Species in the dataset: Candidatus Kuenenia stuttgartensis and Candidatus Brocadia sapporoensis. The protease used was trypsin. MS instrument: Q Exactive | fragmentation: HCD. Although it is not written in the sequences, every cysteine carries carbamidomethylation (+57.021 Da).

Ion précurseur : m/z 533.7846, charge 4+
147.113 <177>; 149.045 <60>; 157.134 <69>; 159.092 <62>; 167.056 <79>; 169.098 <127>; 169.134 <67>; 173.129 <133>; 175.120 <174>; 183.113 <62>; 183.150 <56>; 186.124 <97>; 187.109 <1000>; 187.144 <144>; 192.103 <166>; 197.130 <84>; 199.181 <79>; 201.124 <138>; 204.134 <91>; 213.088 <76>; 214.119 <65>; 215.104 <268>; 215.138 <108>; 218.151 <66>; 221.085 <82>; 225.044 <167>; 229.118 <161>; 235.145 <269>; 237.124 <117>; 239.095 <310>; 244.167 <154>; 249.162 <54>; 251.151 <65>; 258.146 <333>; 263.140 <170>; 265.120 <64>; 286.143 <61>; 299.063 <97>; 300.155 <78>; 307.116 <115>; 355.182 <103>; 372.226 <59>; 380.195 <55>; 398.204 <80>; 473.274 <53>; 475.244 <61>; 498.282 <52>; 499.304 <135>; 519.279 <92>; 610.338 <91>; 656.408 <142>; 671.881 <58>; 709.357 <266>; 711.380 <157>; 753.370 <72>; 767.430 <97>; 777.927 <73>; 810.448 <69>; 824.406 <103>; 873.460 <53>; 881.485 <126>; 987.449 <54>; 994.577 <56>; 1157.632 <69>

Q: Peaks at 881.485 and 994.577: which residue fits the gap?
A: The residue mass of leucine or isoleucine (L/I) is 113.084, which matches the gap of 113.092.

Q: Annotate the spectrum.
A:
m/z 187.11: a2
m/z 215.10: b2
m/z 147.11: y1
m/z 711.38: y6
m/z 244.17: y2
m/z 881.49: y8
m/z 610.34: y5
m/z 398.20: internal PDGK
m/z 777.93: y14++
m/z 753.37: b14-NH3++
m/z 1157.63: y10
m/z 810.45: y7
m/z 671.88: y12++
m/z 994.58: y9
m/z 473.27: y4

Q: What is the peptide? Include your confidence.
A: {"DVVYTPDGKYIAVTHQTPK": "secure, 99%"}